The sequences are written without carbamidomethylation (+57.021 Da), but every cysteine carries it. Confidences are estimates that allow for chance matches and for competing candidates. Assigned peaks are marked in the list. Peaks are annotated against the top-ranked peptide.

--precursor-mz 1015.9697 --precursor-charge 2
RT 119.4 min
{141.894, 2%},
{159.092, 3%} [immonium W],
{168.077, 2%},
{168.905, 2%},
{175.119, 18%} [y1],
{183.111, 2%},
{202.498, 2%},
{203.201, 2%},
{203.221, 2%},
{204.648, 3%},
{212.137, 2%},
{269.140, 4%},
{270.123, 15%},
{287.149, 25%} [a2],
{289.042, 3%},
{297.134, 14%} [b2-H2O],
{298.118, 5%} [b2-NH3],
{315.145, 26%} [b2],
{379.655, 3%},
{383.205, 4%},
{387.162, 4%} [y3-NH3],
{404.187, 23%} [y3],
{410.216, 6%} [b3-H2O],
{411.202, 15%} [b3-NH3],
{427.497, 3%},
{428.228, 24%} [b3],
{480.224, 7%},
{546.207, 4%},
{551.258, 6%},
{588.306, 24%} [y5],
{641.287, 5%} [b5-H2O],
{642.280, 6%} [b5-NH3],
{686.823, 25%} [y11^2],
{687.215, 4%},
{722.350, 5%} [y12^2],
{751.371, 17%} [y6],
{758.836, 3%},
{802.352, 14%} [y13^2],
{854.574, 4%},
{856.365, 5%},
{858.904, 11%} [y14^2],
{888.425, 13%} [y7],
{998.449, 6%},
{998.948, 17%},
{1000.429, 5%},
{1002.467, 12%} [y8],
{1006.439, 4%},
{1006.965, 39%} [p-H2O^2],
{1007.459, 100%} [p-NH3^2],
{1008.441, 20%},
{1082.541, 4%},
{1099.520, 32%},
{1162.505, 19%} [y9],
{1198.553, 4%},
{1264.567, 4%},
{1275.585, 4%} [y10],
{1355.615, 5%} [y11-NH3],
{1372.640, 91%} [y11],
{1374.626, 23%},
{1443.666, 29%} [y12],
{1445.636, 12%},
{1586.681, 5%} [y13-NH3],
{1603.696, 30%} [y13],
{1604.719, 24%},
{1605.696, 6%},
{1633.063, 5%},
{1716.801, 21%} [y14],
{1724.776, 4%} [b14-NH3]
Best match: QWLCAPLCNHYAINDR (firm, 99%)
Formula: C88H131N27O25S2
Share of listed intensity explained: 72%
Observed mass: 2029.925 Da
Residues whose order the peaks leave open: Q1-W2, A12-I13, N14-D15

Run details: Derived from Homo sapiens. Experimental condition: strain: K562; treatment: none (nuclear proteome); extract: nuclear extract, FASP digest; method: label-free, SAX fractionation; fraction: SAX pH 6. enzyme=trypsin. Fragmentation was done with HCD.